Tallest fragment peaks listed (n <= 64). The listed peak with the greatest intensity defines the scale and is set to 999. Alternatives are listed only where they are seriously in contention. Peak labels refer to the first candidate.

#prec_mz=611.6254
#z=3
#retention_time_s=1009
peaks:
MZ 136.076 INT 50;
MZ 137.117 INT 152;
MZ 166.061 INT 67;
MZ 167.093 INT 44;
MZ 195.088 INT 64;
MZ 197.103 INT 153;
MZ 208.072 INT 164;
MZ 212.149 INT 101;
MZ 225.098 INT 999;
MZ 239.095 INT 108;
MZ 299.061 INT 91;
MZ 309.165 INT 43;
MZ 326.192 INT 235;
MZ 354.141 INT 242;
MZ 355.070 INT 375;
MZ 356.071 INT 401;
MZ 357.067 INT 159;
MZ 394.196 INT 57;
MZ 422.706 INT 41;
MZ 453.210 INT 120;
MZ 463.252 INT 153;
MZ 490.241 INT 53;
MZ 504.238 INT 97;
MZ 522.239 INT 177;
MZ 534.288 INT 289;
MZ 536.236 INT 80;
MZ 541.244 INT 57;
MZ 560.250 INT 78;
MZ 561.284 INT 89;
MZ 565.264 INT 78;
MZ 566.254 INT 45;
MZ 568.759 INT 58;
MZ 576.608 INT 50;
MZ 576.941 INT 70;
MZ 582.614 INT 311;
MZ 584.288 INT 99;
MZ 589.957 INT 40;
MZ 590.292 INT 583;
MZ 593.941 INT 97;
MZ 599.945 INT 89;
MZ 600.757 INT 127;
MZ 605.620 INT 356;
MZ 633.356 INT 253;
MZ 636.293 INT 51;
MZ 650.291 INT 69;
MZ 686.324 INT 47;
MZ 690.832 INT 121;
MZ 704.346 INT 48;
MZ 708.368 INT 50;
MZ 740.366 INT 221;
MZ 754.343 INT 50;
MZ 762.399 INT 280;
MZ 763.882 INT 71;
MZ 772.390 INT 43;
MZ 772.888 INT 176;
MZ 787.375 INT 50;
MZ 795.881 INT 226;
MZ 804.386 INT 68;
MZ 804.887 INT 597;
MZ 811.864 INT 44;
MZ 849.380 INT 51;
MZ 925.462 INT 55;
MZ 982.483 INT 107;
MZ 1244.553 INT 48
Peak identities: 136.076 is imm(Y); 137.117 is y1-H2O; 197.103 is a2; 212.149 is y2; 225.098 is b2; 309.165 is y3-NH3; 326.192 is y3; 354.141 is b3; 453.210 is b4; 463.252 is y4; 534.288 is y5; 536.236 is b9(2+); 565.264 is y10(2+); 582.614 is y15(3+); 590.292 is precursor-CH4SO(3+); 600.757 is b10(2+); 605.620 is precursor-H2O(3+); 633.356 is y6; 650.291 is b11(2+); 690.832 is y12(2+); 704.346 is b6; 708.368 is y13-CH4SO(2+); 740.366 is y13(2+); 754.343 is b13(2+); 762.399 is y7; 772.888 is y14-CH4SO(2+); 795.881 is y14-H2O(2+); 804.887 is y14(2+); 925.462 is y8; 982.483 is y9; 1244.553 is y11
Top hit: SHEVK[Label:13C(6)15N(2)]DM[Oxidation]GYEVAHNGK[Label:13C(6)15N(2)]
Confidence: high, 99%
Formula: C64[13C]12H117N19[15N]4O27S
Calculated mass: 1831.8494 Da
Share of listed intensity explained: 67%
Backbone bonds with an ion: 14 of 15
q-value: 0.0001
Taxon: Drosophila melanogaster
Order not shown by the fragments: G15-K16

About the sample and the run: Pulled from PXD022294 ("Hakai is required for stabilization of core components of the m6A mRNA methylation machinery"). The sample analysed here came from Drosophila melanogaster. For digestion, trypsin was used. Fragment spectra were generated by HCD and measured on Q Exactive Plus.